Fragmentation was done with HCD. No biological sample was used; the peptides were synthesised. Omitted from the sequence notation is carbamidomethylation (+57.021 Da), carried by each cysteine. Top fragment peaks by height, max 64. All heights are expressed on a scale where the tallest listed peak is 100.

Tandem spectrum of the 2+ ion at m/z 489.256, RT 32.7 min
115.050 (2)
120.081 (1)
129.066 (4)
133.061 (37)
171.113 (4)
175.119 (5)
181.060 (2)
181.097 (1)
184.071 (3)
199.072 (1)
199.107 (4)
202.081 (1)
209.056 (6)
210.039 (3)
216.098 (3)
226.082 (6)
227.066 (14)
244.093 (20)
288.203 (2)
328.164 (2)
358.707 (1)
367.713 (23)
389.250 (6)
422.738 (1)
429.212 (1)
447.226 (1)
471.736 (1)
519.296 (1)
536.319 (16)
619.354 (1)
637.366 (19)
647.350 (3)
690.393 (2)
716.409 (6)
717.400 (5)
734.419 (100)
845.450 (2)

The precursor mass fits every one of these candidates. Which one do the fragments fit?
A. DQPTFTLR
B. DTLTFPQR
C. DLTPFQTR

A, that is, DQPTFTLR. Matching the b and y ions to the spectrum gives 8 for A, 1 for B and 1 for C.

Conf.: 0.99
Fragment matches: 175.119 is y(1), 288.203 is y(2), 389.250 is y(3), 536.319 is y(4), 637.366 is y(5), 734.419 is y(6), 367.713 is y(6)(2+), 244.093 is b(2), 519.296 is y(4)-NH3, 619.354 is y(5)-H2O, 716.409 is y(6)-H2O, 717.400 is y(6)-NH3, 358.707 is y(6)-H2O(2+), 845.450 is y(7)-NH3, 422.738 is y(7)-H2O(2+), 226.082 is b(2)-H2O, 227.066 is b(2)-NH3, 216.098 is a(2), 171.113 is internal PT-CO, 181.097 is internal PT-H2O, 199.107 is internal PT, 447.226 is internal PTFT, 120.081 is imm F